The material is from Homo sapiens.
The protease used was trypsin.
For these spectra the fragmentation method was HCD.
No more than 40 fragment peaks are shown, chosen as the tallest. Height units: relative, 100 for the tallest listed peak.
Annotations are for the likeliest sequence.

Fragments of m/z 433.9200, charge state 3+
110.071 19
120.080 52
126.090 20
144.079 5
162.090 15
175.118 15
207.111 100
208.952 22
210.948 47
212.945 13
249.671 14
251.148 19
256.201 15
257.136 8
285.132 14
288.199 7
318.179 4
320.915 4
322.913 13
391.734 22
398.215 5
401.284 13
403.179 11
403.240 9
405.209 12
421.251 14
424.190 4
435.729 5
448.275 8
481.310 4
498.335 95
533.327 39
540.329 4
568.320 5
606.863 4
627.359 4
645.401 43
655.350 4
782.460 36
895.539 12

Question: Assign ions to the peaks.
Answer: 175.118 y1, 288.199 y2, 401.284 y3, 498.335 y4, 249.671 y4++, 645.401 y5, 782.460 y6, 391.734 y6++, 895.539 y7, 448.275 y7++, 405.209 b3, 655.350 b5, 481.310 y4-NH3, 627.359 a5, 251.148 int. LH, 257.136 int. HF-CO, 285.132 int. HF, 398.215 int. LHF, 110.071 Imm-H, 120.080 Imm-F

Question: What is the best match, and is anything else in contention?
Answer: {"[Acetyl]-SFKLHFPLLR": "90%", "SFK[Acetyl]LHFPLLR": "10%"}
The fragments leave the site open.

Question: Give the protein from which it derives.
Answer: Ankyrin repeat and SOCS box protein 6 (ASB6, Q9NWX5), residues 269 to 278.

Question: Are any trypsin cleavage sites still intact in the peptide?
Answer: Cleavage was missed after K3, for a total of 1.